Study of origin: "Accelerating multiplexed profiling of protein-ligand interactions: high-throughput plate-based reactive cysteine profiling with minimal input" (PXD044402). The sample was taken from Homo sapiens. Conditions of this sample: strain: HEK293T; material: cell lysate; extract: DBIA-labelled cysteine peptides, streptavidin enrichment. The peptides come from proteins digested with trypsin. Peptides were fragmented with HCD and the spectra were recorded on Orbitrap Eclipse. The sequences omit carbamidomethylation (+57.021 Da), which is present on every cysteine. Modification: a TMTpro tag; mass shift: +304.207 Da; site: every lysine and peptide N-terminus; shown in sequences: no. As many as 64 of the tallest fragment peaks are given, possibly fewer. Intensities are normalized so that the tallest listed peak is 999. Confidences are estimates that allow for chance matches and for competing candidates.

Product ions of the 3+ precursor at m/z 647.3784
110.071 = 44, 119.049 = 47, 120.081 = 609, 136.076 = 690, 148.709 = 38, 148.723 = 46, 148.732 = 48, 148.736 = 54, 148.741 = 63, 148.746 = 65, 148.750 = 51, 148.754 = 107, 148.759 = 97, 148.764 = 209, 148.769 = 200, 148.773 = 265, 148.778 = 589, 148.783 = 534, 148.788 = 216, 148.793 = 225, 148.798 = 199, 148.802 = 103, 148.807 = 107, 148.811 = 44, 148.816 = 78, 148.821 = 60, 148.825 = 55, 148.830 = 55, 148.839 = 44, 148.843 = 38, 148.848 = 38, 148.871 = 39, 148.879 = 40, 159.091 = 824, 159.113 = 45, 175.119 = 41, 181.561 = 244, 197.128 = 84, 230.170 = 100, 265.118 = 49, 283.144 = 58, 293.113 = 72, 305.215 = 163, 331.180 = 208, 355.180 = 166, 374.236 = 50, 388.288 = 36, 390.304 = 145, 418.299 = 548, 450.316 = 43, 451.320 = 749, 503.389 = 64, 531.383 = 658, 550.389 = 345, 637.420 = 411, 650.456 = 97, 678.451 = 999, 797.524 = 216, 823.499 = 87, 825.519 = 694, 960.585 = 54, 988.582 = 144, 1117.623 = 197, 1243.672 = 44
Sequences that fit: {"LIFFYEWSVK": "very strong, 99%"}
Formula: C85[13C]14H144N14[15N]4O21
Calculated mass: 1939.1105 Da
Bonds covered: 9 of 9
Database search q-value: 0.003
From protein: Activator of 90 kDa heat shock protein ATPase homolog 1 (AHSA1, O95433)
Stretches of unproven order: none
Matched peaks: 120.081 imm F | 136.076 imm Y | 159.091 imm W | 265.118 int. YE-CO | 293.113 int. YE | 305.215 tag ion | 390.304 a1 | 418.299 b1 | 451.320 y1 | 503.389 a2 | 531.383 b2 | 550.389 y2 | 637.420 y3 | 650.456 a3 | 678.451 b3 | 797.524 a4 | 823.499 y4 | 825.519 b4 | 960.585 a5 | 988.582 b5 | 1117.623 b6